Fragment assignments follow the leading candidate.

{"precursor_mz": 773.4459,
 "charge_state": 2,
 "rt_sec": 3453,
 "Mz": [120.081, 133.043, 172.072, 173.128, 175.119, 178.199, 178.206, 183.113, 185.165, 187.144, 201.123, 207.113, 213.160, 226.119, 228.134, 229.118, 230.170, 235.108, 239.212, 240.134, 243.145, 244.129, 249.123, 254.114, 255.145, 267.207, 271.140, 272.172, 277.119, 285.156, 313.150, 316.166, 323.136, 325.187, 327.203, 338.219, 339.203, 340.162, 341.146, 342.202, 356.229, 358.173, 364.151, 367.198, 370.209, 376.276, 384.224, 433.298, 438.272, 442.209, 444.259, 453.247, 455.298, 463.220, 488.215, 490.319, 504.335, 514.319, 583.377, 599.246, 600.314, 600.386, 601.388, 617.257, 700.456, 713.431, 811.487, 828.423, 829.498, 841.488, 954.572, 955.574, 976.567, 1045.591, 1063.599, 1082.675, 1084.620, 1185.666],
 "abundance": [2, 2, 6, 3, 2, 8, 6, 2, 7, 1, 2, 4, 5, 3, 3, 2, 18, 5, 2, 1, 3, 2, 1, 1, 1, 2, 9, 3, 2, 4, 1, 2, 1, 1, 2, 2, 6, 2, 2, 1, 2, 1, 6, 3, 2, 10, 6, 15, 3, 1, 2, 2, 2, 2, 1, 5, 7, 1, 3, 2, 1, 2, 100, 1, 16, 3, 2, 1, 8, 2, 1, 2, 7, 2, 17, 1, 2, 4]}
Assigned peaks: 120.081 F immonium; 172.072 int. NG; 185.165 a2; 201.123 int. EV-CO; 207.113 int. SF-CO; 213.160 b2; 226.119 int. PAG; 228.134 int. LN; 229.118 int. EV; 230.170 intact tag; 235.108 int. SF; 244.129 int. GVS; 249.123 int. FE-CO; 271.140 int. NGV; 277.119 int. FE; 285.156 int. LNG; 325.187 int. VPAG; 327.203 b3; 356.229 a4; 358.173 int. NGVS; 364.151 int. SFE; 367.198 b4-NH3; 376.276 y1; 384.224 b4; 433.298 y2; 463.220 int. VSFE; 504.335 y3; 583.377 y4-H2O; 601.388 y4; 700.456 y5; 811.487 y6-H2O; 828.423 b8-H2O; 829.498 y6; 976.567 y7; 1045.591 y8-H2O; 1063.599 y8
Putative peptide: VLNGVSFEVPAGK(+229.16)
Estimated confidence: near certain, 99%
Modifications: a TMT 6/10/11-plex tag on K13
Cleavages seen: 11 of 12
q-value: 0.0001

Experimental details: Organism of origin: Mus musculus. Experimental condition: run type: fraction series; material: liver; genotype: Hlcs floxed; time: 24 h fasted; tmt mix: eGFP-injected control and iCre-injected Hlcs liver knockout; fraction: 4. Protease for the digest: trypsin. The measurements used Orbitrap Fusion Lumos as the mass spectrometer and HCD for fragmentation.